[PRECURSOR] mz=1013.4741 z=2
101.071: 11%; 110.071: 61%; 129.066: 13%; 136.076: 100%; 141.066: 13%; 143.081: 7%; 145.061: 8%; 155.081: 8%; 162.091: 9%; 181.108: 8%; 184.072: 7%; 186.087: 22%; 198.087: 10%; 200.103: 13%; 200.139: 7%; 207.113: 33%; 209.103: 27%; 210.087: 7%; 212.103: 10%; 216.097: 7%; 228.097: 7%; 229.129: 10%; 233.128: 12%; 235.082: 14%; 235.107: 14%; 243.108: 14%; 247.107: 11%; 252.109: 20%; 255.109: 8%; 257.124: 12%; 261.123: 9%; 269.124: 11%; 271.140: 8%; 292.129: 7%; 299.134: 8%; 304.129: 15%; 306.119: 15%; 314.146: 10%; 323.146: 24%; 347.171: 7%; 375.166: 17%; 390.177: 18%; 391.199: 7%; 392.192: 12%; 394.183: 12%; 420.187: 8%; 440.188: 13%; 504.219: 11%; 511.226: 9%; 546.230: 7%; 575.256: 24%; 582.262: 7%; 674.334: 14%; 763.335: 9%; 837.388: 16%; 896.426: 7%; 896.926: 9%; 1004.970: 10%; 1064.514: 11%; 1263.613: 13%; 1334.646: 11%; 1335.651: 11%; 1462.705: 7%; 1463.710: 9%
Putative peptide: YAGGAGSGAAAQNLYVANHAY (firm, 99%)
Modifications: none; Precursor mass error: -0.2 ppm; Explained intensity: 71%; Cleavages seen: 11 of 20; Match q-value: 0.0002; Taxon: Brugia malayi; Neutral mass: 2024.934 Da
Annotation:
101.07,imm(Q)
110.07,imm(H)
129.07,internal AG
136.08,imm(Y)
143.08,internal AA
145.06,internal GS
181.11,internal HA-CO
186.09,internal AN
198.09,internal AGS-H2O
200.10,internal AQ
207.11,a2+
209.10,internal HA
216.10,internal AGS
235.11,b2+
243.11,internal QN
252.11,internal NH
257.12,internal AGGA
271.14,internal AAQ
292.13,b3+
314.15,internal AQN
323.15,internal ANH
390.18,y3+
391.20,internal NLY
392.19,a5+
394.18,internal ANHA
420.19,b5+
504.22,y4+
546.23,b7-H2O+
575.26,y5+
763.34,b10+
837.39,y7+
896.43,y19++
896.93,y19++ iso1
1064.51,y9+
1263.61,y11+
1334.65,y12+
1335.65,y12+ iso1
1462.71,y14+
1463.71,y14+ iso1

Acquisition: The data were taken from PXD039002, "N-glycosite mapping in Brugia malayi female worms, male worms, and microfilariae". Sample origin: Brugia malayi. Conditions of this sample: material: microfilariae; time: microfilariae; treatment: PNGase F deglycosylation in 18O water; extract: total tryptic peptides (no enrichment). enzyme=trypsin. Instrument and fragmentation method: Q Exactive, HCD.